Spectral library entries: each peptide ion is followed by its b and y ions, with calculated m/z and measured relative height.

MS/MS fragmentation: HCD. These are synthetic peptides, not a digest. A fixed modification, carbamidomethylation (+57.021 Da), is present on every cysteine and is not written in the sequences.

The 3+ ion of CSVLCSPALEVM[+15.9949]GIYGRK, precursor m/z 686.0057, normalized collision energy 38
  147.113 999 [y1]
  248.070 879 [b2]
  262.153 87 [y4 2+]
  347.138 903 [b3]
  360.235 169 [y3]
  523.299 461 [y4]
  675.366 320 [y12 2+]
  693.404 819 [y6]
  707.285 104 [b6]
  840.440 476 [y7]
  939.508 408 [y8]
  1068.551 397 [y9]
  1181.635 126 [y10]
  1349.725 141 [y12]

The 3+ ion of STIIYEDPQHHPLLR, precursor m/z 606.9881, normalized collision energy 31
  175.119 84 [y1]
  189.087 159 [b2]
  288.203 16 [y2]
  302.171 168 [b3]
  386.732 30 [y6 2+]
  401.287 15 [y3]
  415.255 52 [b4]
  450.762 16 [y7 2+]
  498.340 281 [y4]
  499.288 599 [y8 2+]
  556.802 195 [y9 2+]
  621.323 217 [y10 2+]
  635.399 165 [y5]
  702.855 999 [y11 2+]
  707.361 16 [b6]
  759.397 758 [y12 2+]
  772.458 93 [y6]
  815.939 221 [y13 2+]
  997.569 99 [y8]
  1112.596 26 [y9]
  1241.639 14 [y10]

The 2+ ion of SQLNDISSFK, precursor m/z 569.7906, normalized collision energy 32
  147.113 86 [y1]
  216.098 999 [b2]
  294.181 108 [y2]
  329.182 73 [b3]
  381.213 145 [y3]
  405.703 4 [y7 2+]
  443.225 6 [b4]
  462.245 5 [y8 2+]
  468.245 371 [y4]
  558.252 15 [b5]
  581.329 241 [y5]
  696.356 220 [y6]
  810.399 606 [y7]
  923.483 899 [y8]

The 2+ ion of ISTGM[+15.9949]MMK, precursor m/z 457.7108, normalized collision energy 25
  147.113 58 [y1]
  201.123 277 [b2]
  278.153 26 [y2]
  357.653 65 [y6 2+]
  401.169 11 [y7 2+]
  409.194 20 [y3]
  556.229 21 [y4]
  613.251 175 [y5]
  714.298 755 [y6]
  801.330 999 [y7]

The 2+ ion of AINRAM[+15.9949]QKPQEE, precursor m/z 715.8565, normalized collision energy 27
  185.128 21 [b2]
  277.103 7 [y2]
  405.162 31 [y3]
  455.272 46 [b4]
  465.253 16 [b8 2+]
  502.214 999 [y4]
  513.779 48 [b9 2+]
  526.310 44 [b5]
  577.809 173 [b10 2+]
  623.796 46 [y10 2+]
  630.309 99 [y5]
  642.330 426 [b11 2+]
  673.345 94 [b6]
  680.338 12 [y11 2+]
  758.368 31 [y6]
  801.404 130 [b7]
  905.403 13 [y7]
  929.499 720 [b8]
  976.440 18 [y8]
  1026.551 12 [b9]

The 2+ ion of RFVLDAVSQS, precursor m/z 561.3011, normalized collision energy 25
  106.050 34 [y1]
  234.108 229 [y2]
  316.182 10 [b5 2+]
  321.140 324 [y3]
  351.700 151 [b6 2+]
  401.235 281 [b7 2+]
  403.245 41 [b3]
  420.209 29 [y4]
  444.751 214 [b8 2+]
  491.246 15 [y5]
  508.780 17 [b9 2+]
  516.329 66 [b4]
  606.273 7 [y6]
  631.356 139 [b5]
  702.393 547 [b6]
  719.357 6 [y7]
  801.462 999 [b7]
  888.494 286 [b8]
  1016.552 24 [b9]

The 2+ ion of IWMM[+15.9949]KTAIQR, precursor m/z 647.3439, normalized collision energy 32
  175.119 312 [y1]
  300.171 999 [b2]
  303.178 142 [y2]
  358.724 75 [y6 2+]
  416.262 84 [y3]
  431.211 174 [b3]
  432.242 196 [y7 2+]
  487.299 288 [y4]
  497.762 706 [y8 2+]
  578.247 57 [b4]
  588.346 799 [y5]
  590.802 767 [y9 2+]
  706.341 25 [b5]
  716.441 656 [y6]
  807.389 27 [b6]
  863.477 417 [y7]
  878.426 25 [b7]
  991.510 34 [b8]
  994.517 756 [y8]

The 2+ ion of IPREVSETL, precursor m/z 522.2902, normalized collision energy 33
  132.102 377 [y1]
  233.150 486 [y2]
  367.245 29 [b3]
  406.219 46 [b7 2+]
  456.743 99 [b8 2+]
  465.748 23 [y8 2+]
  496.288 46 [b4]
  595.356 161 [b5]
  682.388 191 [b6]
  811.431 999 [b7]
  833.436 49 [y7]
  912.479 435 [b8]
  930.489 350 [y8]

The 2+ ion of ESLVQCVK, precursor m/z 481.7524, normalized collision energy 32
  147.113 178 [y1]
  217.082 111 [b2]
  246.181 108 [y2]
  317.173 81 [y5 2+]
  330.166 57 [b3]
  373.715 32 [y6 2+]
  406.212 491 [y3]
  429.234 6 [b4]
  534.270 995 [y4]
  633.339 999 [y5]
  746.423 308 [y6]
  833.455 96 [y7]

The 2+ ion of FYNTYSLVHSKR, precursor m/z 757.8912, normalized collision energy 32
  175.119 257 [y1]
  303.214 77 [y2]
  311.139 363 [b2]
  390.246 302 [y3]
  425.182 173 [b3]
  495.280 82 [y8 2+]
  526.230 135 [b4]
  527.305 485 [y4]
  545.804 67 [y9 2+]
  602.825 375 [y10 2+]
  626.373 398 [y5]
  684.357 190 [y11 2+]
  826.489 999 [y7]
  989.553 790 [y8]
  1090.600 488 [y9]
  1204.643 631 [y10]

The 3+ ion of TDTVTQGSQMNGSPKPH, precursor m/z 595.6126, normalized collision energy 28
  156.077 999 [y1]
  217.082 432 [b2]
  253.130 471 [y2]
  318.130 331 [b3]
  417.198 79 [b4]
  478.277 276 [y4]
  565.309 141 [y5]
  570.267 286 [y11 2+]
  622.331 160 [y6]
  634.296 167 [y12 2+]
  684.820 663 [y13 2+]
  734.354 139 [y14 2+]
  736.374 241 [y7]
  784.878 177 [y15 2+]
  867.414 199 [y8]
  1139.526 166 [y11]

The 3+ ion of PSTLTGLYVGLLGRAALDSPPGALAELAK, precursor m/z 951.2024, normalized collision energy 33
  147.113 693 [y1]
  185.092 605 [b2]
  218.150 331 [y2]
  286.140 999 [b3]
  331.234 454 [y3]
  399.224 470 [b4]
  460.277 203 [y4]
  483.785 315 [y10 2+]
  500.271 216 [b5]
  531.314 254 [y5]
  557.293 212 [b6]
  641.356 127 [y13 2+]
  670.377 182 [b7]
  818.954 214 [y17 2+]
  833.440 215 [b8]
  869.509 455 [y9]
  932.509 220 [b9]
  943.523 330 [b19 2+]
  960.549 540 [y20 2+]
  966.562 505 [y10]
  1010.083 225 [y21 2+]
  1053.594 606 [y11]
  1091.615 527 [y22 2+]
  1227.192 369 [y25 2+]